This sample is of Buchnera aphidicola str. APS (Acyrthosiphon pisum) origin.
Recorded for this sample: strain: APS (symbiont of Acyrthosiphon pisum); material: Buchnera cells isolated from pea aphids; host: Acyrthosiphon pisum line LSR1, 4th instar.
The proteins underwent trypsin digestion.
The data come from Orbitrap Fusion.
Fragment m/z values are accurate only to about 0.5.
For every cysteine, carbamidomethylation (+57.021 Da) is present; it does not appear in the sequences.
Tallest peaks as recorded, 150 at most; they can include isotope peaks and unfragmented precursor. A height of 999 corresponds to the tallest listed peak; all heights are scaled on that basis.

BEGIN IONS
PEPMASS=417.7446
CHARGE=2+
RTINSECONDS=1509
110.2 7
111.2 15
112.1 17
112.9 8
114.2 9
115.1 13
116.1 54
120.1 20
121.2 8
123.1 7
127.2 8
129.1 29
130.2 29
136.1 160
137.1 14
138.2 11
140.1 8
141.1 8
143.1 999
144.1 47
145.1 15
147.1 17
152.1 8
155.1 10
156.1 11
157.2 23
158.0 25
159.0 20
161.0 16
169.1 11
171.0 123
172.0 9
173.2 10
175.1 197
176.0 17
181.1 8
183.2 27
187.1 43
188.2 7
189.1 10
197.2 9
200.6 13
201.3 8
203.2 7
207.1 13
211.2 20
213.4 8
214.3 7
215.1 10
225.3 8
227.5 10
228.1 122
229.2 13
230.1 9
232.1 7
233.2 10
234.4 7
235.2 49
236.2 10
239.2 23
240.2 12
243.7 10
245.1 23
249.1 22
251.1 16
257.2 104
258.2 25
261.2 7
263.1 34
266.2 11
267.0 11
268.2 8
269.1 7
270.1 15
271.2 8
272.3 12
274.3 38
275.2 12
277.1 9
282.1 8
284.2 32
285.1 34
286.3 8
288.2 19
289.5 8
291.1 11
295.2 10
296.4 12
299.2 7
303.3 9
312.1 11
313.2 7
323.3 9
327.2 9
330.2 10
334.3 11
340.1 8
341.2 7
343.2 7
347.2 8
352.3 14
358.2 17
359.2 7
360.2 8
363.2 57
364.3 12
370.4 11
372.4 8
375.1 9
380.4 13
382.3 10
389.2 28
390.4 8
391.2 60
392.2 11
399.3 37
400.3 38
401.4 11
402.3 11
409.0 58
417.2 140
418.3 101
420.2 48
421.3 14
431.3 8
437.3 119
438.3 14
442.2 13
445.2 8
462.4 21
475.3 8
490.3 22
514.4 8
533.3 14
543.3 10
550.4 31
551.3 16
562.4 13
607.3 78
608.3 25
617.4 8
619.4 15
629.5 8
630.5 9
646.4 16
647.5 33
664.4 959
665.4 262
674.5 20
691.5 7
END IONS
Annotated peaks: y1 (175.1) | y2 (274.3) | y3 (437.3) | y4 (550.4) | y5 (607.3) | y6 (664.4) | y7^2 (389.2) | b2 (171.0) | b3 (228.1) | b4 (285.1) | y1-H2O (157.2) | y1-NH3 (158.0) | y3-NH3 (420.2) | a2 (143.1) | y2-NH3 or a4 (257.2) | imm Y (136.1) | y3-NH3+i (421.3) | y3+i (438.3) | y5+i (608.3) | y6+i (665.4)
Top hit: GIGGLYVR, confident
Explained intensity: 61%
Bonds covered: 7 of 7
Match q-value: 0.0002
Protein match: Cysteine desulfurase IscS (iscS, P57657)
Location: 212-219
Measured neutral mass: 833.475 Da
Residues whose order the peaks leave open: none